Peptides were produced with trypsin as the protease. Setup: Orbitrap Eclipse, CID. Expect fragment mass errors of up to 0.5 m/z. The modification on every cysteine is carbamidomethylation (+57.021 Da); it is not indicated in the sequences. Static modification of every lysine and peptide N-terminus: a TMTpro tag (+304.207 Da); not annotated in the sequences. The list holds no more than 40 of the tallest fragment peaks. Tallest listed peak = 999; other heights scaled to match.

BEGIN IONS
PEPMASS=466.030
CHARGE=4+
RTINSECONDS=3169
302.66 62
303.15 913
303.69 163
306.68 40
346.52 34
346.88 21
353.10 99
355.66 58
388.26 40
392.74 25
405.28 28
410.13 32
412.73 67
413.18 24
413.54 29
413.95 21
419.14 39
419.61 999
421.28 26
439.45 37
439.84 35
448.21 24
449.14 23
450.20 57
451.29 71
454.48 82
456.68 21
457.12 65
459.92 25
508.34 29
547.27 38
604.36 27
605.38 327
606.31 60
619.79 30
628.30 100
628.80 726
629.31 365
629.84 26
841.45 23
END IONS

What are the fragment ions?
- y3²⁺, 303.15
- y1, 451.29
- y2, 508.34
- y3, 605.38
- y3 M+1, 606.31
- b6²⁺, 628.80

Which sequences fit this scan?
EFEGGKPGK
Confidence: firm

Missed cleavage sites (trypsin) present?
Missed sites: 0.

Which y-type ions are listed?
y1, y2 and y3.